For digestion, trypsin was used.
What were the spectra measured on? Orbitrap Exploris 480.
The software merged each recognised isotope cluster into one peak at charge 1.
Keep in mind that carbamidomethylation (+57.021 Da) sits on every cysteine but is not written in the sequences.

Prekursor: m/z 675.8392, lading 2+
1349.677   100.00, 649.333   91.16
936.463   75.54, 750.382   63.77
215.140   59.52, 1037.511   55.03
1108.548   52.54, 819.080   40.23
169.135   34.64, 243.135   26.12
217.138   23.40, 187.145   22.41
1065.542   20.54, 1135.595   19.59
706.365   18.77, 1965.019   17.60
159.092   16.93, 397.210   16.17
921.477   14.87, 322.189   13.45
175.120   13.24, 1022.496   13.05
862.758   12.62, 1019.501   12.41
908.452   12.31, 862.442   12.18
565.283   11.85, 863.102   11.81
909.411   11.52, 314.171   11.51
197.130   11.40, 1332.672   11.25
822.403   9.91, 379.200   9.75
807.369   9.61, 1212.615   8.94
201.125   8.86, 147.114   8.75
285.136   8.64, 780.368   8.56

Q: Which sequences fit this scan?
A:
#1 ELATWTPTEFR: very strong

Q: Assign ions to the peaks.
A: imm W = 159.092; y1 = 175.120; a2 = 215.140; b2 = 243.135; b3 = 314.171; y2 = 322.189; b4-H2O = 397.210; y5 = 649.333; y6 = 750.382; y7 = 936.463; y8-H2O = 1019.501; y8 = 1037.511; y9 = 1108.548

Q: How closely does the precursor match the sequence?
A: Theoretical m/z = 675.8381, thus error = +1.7 ppm.

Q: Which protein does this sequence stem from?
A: Protein S100-A3 (S100A3, P33764), residues 41 to 51.

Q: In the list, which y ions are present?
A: y1, y2, y5, y6, y7, y8 and y9.